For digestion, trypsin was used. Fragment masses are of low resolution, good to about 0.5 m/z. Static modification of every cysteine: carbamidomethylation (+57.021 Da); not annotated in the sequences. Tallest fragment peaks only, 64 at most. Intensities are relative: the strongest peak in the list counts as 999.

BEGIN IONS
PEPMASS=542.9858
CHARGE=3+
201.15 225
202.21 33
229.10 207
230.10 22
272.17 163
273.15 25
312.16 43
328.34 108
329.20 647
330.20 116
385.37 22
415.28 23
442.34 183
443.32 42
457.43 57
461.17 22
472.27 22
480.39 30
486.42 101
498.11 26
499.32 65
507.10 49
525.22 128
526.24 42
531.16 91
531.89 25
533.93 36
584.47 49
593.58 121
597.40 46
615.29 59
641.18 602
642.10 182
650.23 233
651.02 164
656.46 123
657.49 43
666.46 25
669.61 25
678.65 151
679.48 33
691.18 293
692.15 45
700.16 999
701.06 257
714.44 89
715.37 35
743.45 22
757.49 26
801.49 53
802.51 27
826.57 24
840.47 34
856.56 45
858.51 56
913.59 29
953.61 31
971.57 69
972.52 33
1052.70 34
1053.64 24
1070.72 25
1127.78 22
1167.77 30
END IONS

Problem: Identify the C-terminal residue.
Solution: Residue: arginine (R).

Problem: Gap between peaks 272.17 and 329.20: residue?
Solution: Gap 57.03: glycine (G), residue mass 57.02.

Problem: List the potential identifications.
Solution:
1. DIVSSLVSGLLTIGPR	firm

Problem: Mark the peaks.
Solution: {"272.17": "y2", "329.20": "y3", "442.34": "y4", "656.46": "y6", "385.37": "y7++", "826.57": "y8", "913.59": "y9", "457.43": "y9++", "700.16": "y14++", "229.10": "b2", "328.34": "b3", "415.28": "b4", "615.29": "b6", "714.44": "b7", "801.49": "b8", "858.51": "b9", "971.57": "b10", "486.42": "b10++", "593.58": "b12++", "678.65": "b14++", "312.16": "y3-NH3", "691.18": "y14-H2O++", "597.40": "b6-H2O", "840.47": "b9-H2O", "641.18": "b13-H2O++", "201.15": "a2", "650.23": "b13++ or y13++", "443.32": "y4 M+1", "657.49": "y6 M+1", "715.37": "b7 M+1", "802.51": "b8 M+1", "972.52": "b10 M+1"}

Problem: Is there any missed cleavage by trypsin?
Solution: Missed sites: 0.